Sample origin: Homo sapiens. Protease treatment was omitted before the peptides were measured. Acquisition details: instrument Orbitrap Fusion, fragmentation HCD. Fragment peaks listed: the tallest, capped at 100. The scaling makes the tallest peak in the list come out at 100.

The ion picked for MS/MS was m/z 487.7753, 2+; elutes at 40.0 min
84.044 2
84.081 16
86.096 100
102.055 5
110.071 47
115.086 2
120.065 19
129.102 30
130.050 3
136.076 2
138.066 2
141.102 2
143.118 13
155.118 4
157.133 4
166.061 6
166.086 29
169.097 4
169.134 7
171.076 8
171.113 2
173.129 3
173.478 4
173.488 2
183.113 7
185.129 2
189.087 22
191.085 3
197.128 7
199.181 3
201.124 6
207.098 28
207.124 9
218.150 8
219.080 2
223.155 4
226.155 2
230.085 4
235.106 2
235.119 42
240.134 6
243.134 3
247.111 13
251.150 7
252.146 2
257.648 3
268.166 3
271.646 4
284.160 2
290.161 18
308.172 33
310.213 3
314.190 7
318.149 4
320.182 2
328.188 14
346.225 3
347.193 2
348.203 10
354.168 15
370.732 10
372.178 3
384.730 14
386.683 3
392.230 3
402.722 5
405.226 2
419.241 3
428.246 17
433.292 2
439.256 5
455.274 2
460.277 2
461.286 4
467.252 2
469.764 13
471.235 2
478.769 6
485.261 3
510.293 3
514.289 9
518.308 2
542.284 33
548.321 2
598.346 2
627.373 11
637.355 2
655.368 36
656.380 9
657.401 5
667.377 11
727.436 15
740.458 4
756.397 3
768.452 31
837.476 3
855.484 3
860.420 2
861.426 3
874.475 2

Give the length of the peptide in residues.
Residues: 9.

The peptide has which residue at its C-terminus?
That is threonine (T).

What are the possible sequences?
{"GLHPHLIST": "secure, 99%"}

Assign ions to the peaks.
120.065 = y1 | 207.098 = y2 | 320.182 = y3 | 667.377 = y6 | 402.722 = y7(2+) | 171.113 = b2 | 308.172 = b3 | 405.226 = b4 | 542.284 = b5 | 271.646 = b5(2+) | 655.368 = b6 | 328.188 = b6(2+) | 768.452 = b7 | 384.730 = b7(2+) | 855.484 = b8 | 428.246 = b8(2+) | 102.055 = y1-18 | 189.087 = y2-18 | 290.161 = b3-18 | 637.355 = b6-18 | 837.476 = b8-18 | 419.241 = b8-18(2+) | 143.118 = a2 | 514.289 = a5 | 627.373 = a6 | 740.458 = a7 | 478.769 = p-18(2+) | 173.129 = internal-IS-28 | 183.113 = internal-IS-18 | 201.124 = internal-IS | 207.124 = internal-HP-28 | 223.155 = internal-LH-28 | 235.119 = internal-HP | 251.150 = internal-LH | 348.203 = internal-LHP | 372.178 = internal-HPH | 461.286 = internal-PHLI | 485.261 = internal-LHPH | 548.321 = internal-PHLIS | 86.096 = L/I immonium | 110.071 = H immonium
Likely interfering peptide: VM[Oxidation]APVLEKA [z=2] - 218.150 = y2 | 247.111 = b2 | 318.149 = b3 | 347.193 = y3 | 460.277 = y4 | 727.436 = y7 | 756.397 = b7 | 874.475 = y8